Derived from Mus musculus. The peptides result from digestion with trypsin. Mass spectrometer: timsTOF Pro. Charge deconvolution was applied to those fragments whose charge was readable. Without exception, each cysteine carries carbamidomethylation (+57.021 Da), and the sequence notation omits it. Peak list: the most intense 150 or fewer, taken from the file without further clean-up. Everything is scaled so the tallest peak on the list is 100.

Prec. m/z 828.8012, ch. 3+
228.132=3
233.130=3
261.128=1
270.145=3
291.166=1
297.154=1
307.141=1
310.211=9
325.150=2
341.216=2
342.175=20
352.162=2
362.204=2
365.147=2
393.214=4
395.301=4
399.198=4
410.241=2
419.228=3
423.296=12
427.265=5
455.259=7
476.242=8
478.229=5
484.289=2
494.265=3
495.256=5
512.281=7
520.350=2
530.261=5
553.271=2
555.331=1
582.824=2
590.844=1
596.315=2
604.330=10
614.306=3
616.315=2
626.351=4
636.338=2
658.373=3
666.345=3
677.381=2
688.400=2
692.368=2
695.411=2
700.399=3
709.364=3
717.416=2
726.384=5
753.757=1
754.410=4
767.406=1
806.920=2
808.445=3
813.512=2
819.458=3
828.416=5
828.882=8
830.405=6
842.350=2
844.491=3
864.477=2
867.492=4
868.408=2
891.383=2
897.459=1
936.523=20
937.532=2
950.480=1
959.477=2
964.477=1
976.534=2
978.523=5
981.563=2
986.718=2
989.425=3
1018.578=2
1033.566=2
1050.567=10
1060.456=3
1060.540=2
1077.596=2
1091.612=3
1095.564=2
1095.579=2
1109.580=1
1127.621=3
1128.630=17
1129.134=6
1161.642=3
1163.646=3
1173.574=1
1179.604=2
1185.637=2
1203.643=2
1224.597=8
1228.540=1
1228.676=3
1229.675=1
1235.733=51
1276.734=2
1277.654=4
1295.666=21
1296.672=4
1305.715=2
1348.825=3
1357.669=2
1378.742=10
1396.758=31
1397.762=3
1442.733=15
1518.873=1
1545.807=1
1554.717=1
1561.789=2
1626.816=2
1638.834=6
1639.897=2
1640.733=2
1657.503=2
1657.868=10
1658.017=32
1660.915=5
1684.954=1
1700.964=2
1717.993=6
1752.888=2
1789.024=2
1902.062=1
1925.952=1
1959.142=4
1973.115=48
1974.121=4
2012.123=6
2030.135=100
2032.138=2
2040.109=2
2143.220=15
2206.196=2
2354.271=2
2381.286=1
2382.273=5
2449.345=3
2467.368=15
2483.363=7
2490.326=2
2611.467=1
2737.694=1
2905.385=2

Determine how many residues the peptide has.
Peptide length = 25 residues.

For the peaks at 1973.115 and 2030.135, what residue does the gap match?
The distance between the peaks is 57.020, which fits the residue mass of glycine (G), 57.021.

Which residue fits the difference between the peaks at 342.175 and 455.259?
Observed difference: 113.084. Matching residue: leucine or isoleucine (L/I). Residue mass: 113.084.

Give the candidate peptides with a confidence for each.
LNNLGPSASLQLLLNPLLHGGASGK (confident)

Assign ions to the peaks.
| m/z | ion |
|---|---|
| 2030.135 | y21 |
| 1973.115 | y20 |
| 342.175 | b3 |
| 936.523 | y10 |
| 2143.220 | y22 |
| 1050.567 | y11 |
| 476.242 | y6 |
| 512.281 | b5 |
| 455.259 | b4 |
| 1717.993 | y17 |
| 2012.123 | y21-H2O |
| 427.265 | a4 |
| 726.384 | y8 |
| 495.256 | b5-NH3 |
| 1974.121 | y20 isotope |
| 399.198 | int NNLG |
| 228.132 | b2 |
| 709.364 | y8-NH3 |
| 1163.646 | y12 |
| 419.228 | y5 |
| 484.289 | a5 |
| 1276.734 | y13 |
| 1700.964 | y17-NH3 |
| 695.411 | y14 2+ |
| 362.204 | y4 |
| 341.216 | int LLN |
| 325.150 | b3-NH3 |
| 2354.271 | y24-NH3 |
| 937.532 | y10 isotope |
| 1095.579 | b11 |
| 1789.024 | y18 |
| 767.406 | b8 |
| 291.166 | y3 |

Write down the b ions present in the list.
b2, b3, b4, b5, b8 and b11.

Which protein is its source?
Ribonucleoprotein PTB-binding 1 (Raver1, Q9CW46), residues 334 to 358 (shared; other genes: 1).

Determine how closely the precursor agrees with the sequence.
We calculate m/z 828.8026, so the error is -1.7 ppm.